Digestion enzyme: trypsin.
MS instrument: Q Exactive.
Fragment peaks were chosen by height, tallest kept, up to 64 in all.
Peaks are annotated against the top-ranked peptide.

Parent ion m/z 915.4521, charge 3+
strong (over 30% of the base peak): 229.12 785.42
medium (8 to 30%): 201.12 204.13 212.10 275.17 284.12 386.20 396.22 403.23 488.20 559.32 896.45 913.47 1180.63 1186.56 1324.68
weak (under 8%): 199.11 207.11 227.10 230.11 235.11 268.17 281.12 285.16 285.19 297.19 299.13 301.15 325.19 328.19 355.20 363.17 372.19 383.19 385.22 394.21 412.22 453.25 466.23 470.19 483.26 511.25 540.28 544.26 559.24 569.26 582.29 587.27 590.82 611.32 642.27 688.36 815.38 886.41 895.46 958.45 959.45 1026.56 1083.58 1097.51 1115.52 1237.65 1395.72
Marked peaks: 204.13 y2; 275.17 y3; 403.23 y4; 559.32 y6; 688.36 y7; 785.42 y8; 913.47 y9; 1026.56 y10; 1083.58 y11; 1180.63 y12; 590.82 y12++; 1237.65 y13; 1324.68 y14; 1395.72 y15; 229.12 b2; 328.19 b3; 587.27 b6; 815.38 b8; 886.41 b9; 1115.52 b11; 1186.56 b12; 385.22 y4-H2O; 386.20 y4-NH3; 895.46 y9-H2O; 896.45 y9-NH3; 569.26 b6-H2O; 1097.51 b11-H2O; 201.12 a2; 199.11 internal PE-CO; 207.11 internal AY-CO; 212.10 internal GPG; 227.10 internal PE; 230.11 internal TQ; 235.11 internal AY; 268.17 internal PGL; 284.12 internal PEG; 285.16 internal GVQ; 299.13 internal SGPG; 301.15 internal ATQ; 325.19 internal GPGL; 363.17 internal QAY; 372.19 internal ATQA; 383.19 internal PEGV; 396.22 internal PGLQ; 511.25 internal PEGVQ; 582.29 internal PEGVQA
Putative IDs:
#1 VEVGSDLDATQAYASGPGLQPEGVQAGK | firm, 99%
Formula: C117H186N32O44
Calculated monoisotopic mass: 2743.3301 Da
Explained intensity: 87%
Bond coverage: 20 of 27
Measured neutral mass: 2743.334 Da